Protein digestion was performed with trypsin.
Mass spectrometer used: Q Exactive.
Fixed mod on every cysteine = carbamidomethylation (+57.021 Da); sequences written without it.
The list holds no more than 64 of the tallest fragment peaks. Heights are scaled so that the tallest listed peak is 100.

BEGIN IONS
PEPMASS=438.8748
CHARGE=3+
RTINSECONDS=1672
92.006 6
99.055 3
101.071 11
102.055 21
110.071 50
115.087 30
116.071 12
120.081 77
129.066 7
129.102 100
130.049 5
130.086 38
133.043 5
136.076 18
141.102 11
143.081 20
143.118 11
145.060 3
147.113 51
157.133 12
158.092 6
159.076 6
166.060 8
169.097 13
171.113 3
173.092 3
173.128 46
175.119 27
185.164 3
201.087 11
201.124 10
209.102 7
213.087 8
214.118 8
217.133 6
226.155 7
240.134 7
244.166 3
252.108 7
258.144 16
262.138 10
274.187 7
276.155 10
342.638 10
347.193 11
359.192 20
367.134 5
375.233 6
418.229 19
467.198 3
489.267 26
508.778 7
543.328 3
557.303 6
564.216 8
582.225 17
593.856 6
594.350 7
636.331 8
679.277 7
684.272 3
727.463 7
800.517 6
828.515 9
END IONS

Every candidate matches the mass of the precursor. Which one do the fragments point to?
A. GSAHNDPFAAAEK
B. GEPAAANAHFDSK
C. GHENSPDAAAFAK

Candidate A: GSAHNDPFAAAEK. Matched fragment ions of the b and y series: 10 for A, 1 for B and 1 for C.

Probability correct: 99%
Assigned peaks: 102.055 is imm(E), 110.071 is imm(H), 120.081 is imm(F), 129.102 is y1-H2O, 130.086 is y1-NH3, 145.060 is b2, 147.113 is y1, 214.118 is int AAA, 258.144 is y2-H2O, 276.155 is y2, 347.193 is y3, 367.134 is int HND, 418.229 is y4, 467.198 is b5, 489.267 is y5, 564.216 is b6-H2O, 582.225 is b6, 636.331 is y6, 679.277 is b7